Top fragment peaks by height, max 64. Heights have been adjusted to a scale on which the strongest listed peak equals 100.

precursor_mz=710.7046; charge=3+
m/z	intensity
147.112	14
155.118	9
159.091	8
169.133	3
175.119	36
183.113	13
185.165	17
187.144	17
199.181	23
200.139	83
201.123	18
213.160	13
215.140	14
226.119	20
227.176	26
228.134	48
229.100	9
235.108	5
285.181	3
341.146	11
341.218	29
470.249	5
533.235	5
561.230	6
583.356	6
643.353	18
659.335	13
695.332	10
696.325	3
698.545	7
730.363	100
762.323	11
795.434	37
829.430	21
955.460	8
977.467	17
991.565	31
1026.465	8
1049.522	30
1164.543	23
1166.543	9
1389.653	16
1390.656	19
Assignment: NIILLSSPQDGYVPYHSAR (confidence 0.99)
Mods: none
Calculated monoisotopic mass: 2129.0906 Da
Precursor error: +0.7 ppm
Explained intensity: 65%
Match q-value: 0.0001
Observed mass: 2129.092 Da
Identified fragments: y(6) = 730.363, a(2) = 200.139, b(2) = 228.134, y(1) = 175.119, y(9) = 1049.522, b(3) = 341.218, internal-II = 227.176, y(10) = 1164.543, internal-II-CO = 199.181, y(7) = 829.430, internal-PQ = 226.119, y(12) 13C = 1390.656, internal-LS = 201.123, y(12) = 1389.653, internal-LS-H2O = 183.113, internal-PQD = 341.146, y(12)(2+) = 695.332, internal-PQDGY = 561.230, y(4) = 470.249

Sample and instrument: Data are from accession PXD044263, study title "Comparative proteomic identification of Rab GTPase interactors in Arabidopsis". Species: Arabidopsis thaliana. Experimental condition: strain: Col-0; material: roots; treatment: naphthyl acetic acid; dose: 5 µM; time: 3 days after treatment (17 days growth); medium: 0.3x Murashige and Skoog, 1% sucrose, liquid; extract: anti-GFP co-immunoprecipitation of crosslinked microsomes. Cleavage enzyme: trypsin. These spectra were measured on Q Exactive.